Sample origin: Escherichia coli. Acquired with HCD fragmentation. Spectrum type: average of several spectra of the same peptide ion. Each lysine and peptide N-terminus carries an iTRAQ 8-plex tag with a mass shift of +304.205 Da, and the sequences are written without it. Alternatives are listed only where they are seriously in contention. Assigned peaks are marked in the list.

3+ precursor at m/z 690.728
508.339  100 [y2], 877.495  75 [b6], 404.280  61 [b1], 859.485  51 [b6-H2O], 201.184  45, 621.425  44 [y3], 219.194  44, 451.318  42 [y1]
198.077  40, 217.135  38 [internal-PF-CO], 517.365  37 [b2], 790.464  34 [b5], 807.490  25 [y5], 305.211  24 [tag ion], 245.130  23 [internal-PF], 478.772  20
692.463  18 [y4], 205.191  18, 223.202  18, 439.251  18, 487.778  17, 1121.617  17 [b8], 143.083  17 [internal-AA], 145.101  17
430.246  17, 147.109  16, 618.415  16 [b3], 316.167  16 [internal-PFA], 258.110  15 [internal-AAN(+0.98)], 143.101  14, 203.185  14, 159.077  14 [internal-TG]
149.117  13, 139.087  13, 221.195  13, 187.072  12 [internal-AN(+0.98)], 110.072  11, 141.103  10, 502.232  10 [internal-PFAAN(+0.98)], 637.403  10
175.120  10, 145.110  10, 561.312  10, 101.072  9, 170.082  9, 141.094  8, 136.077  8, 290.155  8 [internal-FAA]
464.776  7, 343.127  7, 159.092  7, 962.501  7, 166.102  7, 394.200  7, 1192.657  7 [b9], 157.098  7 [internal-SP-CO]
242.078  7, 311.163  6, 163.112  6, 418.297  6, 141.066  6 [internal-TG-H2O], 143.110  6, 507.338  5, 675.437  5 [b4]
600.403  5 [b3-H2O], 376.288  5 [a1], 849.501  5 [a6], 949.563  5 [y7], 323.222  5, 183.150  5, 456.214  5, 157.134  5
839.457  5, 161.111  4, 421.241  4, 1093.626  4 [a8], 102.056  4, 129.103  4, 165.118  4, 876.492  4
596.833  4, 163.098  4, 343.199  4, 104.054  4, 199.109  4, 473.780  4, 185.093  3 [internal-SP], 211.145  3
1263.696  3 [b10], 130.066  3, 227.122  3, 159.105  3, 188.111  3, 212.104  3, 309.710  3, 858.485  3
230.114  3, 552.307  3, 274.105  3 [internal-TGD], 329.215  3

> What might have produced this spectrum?
VLTGDSPFAAN(+0.98)ALGK
Probability: 0.99

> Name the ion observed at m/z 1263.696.
The m/z 1263.696 peak is b10, meaning the first 10 residues (VLTGDSPFAA), charge 1+.

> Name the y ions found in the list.
y1, y2, y3, y4, y5 and y7.